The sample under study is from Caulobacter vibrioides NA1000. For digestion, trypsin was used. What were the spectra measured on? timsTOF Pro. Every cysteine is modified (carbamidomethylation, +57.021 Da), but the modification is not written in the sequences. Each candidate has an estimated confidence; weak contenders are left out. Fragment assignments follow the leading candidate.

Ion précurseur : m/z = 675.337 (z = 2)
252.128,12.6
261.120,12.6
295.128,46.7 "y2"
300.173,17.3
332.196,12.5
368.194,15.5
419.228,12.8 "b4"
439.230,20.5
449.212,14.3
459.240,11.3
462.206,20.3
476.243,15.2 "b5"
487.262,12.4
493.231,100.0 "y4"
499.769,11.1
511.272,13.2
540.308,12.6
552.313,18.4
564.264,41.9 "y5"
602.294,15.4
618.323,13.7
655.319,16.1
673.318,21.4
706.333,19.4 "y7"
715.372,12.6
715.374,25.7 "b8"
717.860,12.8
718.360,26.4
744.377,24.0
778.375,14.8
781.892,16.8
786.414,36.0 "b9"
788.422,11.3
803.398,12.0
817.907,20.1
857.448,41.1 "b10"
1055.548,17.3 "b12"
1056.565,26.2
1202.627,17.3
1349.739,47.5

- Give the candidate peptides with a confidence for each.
  IAYAGPAAAAPTFE
Assignment confidence: very strong

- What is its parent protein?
  Imidazolonepropionase (hutI, B8H2S2), residues 37 to 50.

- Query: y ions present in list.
  y2, y4, y5 and y7.